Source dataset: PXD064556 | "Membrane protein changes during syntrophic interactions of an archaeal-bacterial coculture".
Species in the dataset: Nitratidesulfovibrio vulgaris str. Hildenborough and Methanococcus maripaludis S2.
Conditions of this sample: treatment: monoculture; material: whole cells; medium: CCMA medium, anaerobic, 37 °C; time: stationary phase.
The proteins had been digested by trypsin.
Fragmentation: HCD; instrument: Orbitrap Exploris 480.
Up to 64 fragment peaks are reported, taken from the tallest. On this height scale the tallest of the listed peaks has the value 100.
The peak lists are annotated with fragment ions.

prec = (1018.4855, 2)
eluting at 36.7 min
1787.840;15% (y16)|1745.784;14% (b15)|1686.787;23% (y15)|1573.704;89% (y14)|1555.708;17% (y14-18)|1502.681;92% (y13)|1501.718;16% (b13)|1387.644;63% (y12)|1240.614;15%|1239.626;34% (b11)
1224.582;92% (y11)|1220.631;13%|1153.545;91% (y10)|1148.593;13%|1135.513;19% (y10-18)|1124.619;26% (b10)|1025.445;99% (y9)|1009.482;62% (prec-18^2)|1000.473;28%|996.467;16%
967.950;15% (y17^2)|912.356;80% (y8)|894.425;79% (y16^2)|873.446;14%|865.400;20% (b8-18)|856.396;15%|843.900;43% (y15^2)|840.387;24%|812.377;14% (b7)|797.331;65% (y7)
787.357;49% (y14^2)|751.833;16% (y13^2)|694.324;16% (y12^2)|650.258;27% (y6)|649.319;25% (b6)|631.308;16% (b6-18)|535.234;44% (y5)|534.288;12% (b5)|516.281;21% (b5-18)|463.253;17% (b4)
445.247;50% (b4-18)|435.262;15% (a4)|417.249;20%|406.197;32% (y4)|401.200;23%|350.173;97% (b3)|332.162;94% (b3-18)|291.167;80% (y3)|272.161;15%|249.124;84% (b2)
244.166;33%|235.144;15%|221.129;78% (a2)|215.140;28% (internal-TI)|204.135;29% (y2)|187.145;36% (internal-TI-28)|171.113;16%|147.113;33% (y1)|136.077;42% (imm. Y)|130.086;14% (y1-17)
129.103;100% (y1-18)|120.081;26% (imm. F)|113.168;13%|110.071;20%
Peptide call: TFTIADYAKLDFDEDSGK [high, 99%]
Modified residues: none
Error: +7.0 ppm
Matched intensity: 88%
Protein match: S-layer protein (slp, Q6M088)
Residues: 430-447
Species: Methanococcus maripaludis
Measured neutral mass: 2034.956 Da
Stretches of unproven order: none